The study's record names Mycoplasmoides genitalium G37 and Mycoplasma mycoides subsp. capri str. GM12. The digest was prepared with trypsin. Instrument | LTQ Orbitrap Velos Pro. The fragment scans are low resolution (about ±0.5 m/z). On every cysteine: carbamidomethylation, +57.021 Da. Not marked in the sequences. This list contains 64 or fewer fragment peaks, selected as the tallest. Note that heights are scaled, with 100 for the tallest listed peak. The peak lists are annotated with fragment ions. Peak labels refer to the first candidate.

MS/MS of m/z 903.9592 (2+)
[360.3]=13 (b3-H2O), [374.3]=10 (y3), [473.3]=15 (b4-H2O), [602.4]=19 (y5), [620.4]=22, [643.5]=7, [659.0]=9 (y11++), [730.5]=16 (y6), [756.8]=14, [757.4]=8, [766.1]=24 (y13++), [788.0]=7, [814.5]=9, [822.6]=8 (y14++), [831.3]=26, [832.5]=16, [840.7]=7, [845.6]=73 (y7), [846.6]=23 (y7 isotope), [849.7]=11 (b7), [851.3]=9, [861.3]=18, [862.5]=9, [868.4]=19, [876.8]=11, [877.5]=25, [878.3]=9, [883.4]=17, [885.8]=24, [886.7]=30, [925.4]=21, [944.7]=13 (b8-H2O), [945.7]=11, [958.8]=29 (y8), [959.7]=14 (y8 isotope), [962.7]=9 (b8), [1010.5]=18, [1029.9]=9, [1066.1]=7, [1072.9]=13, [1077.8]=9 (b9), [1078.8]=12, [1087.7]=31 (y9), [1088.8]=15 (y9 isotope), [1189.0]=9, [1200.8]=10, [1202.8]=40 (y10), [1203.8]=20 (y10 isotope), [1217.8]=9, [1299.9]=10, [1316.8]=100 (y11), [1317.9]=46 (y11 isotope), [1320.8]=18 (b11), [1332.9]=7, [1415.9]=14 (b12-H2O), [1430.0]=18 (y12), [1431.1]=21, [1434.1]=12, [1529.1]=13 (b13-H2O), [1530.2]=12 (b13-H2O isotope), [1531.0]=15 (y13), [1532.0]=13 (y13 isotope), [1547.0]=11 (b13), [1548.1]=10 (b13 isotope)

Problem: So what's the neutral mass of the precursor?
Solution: Using (m/z − 1.00728) × 2, the mass is 1805.904 Da.

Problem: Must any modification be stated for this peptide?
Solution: No, none to report.

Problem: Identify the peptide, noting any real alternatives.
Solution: YLTINDEIDQDLINK (confident, 99%)

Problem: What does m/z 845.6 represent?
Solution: The peak at m/z 845.6 is the ion y7, which here means the last 7 residues (DQDLINK), charge 1+.